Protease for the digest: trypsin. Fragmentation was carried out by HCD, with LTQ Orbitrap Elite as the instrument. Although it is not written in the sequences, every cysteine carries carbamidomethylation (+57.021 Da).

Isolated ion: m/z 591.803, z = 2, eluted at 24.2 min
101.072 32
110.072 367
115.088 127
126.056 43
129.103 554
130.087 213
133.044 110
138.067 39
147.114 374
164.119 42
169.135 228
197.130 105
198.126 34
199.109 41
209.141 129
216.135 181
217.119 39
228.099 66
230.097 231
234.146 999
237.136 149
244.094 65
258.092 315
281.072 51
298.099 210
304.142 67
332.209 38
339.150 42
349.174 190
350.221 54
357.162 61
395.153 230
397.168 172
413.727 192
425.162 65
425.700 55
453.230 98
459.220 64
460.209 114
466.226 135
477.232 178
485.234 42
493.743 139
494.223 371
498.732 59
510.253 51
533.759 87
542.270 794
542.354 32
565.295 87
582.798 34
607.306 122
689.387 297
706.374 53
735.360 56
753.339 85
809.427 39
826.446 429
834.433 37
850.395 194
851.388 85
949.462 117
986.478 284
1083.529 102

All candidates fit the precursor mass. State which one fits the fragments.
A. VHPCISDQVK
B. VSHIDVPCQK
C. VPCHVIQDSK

C
Series b and y, matched ions: 7 for A, 3 for B and 17 for C.

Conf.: 0.98
Fragment annotation:
Q immonium	101.072
H immonium	110.072
y1-H2O	129.103
y1-NH3	130.087
C(cam) immonium	133.044
y1	147.114
a2	169.135
b2	197.130
internal HV-CO	209.141
y2-H2O	216.135
y2-NH3	217.119
internal PC-CO	230.097
y2	234.146
internal HV	237.136
internal QD	244.094
internal PC	258.092
internal CH	298.099
b3-H2O	339.150
y3	349.174
internal HVI	350.221
b3	357.162
internal PCH	395.153
internal CHV	397.168
y7 2+	413.727
y4-H2O	459.220
y4-NH3	460.209
b8-H2O 2+	466.226
y4	477.232
y8-NH3 2+	485.234
y8 2+	493.743
b4	494.223
internal CHVI	510.253
y9-NH3 2+	533.759
y9 2+	542.270
p-H2O 2+	582.798
internal PCHVI	607.306
y6	689.387
b6	706.374
internal PCHVIQ	735.360
y7-NH3	809.427
y7	826.446
b7	834.433
b8	949.462
y8	986.478
y9	1083.529